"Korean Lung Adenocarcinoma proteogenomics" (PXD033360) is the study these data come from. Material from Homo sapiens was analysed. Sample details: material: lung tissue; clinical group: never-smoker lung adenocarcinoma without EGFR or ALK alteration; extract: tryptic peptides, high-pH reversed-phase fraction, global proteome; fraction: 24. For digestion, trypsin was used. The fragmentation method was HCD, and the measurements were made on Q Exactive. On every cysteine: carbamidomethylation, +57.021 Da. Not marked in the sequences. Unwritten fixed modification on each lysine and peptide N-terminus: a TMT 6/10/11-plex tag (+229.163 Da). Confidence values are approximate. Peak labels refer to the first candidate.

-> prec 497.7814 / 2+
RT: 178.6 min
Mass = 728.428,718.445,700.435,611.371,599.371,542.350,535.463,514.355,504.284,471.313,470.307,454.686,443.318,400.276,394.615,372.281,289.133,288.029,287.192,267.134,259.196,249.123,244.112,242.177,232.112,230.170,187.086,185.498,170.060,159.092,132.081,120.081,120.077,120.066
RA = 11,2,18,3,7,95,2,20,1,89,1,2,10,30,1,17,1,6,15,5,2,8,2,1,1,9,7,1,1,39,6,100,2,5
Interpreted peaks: 120.066 [y1] | 120.081 [immonium F] | 159.092 [immonium W] | 230.170 [cleaved tag] | 249.123 [y2-H2O] | 259.196 [a1] | 267.134 [y2] | 287.192 [b1] | 372.281 [a2] | 400.276 [b2] | 443.318 [a3] | 471.313 [b3] | 514.355 [a4] | 542.350 [b4] | 700.435 [a5] | 728.428 [b5]
Assignment: GIAAWFT (very high, 99%)
Calculated mass: 993.5487 Da | Precursor error: -0.4 ppm | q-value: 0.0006 | Source protein: 4-galactosyl-N-acetylglucosaminide 3-alpha-L-fucosyltransferase FUT6 (FUT6, P51993) | Position in protein: 353-359 | Organism: Homo sapiens | Order not fixed by the main ion series: none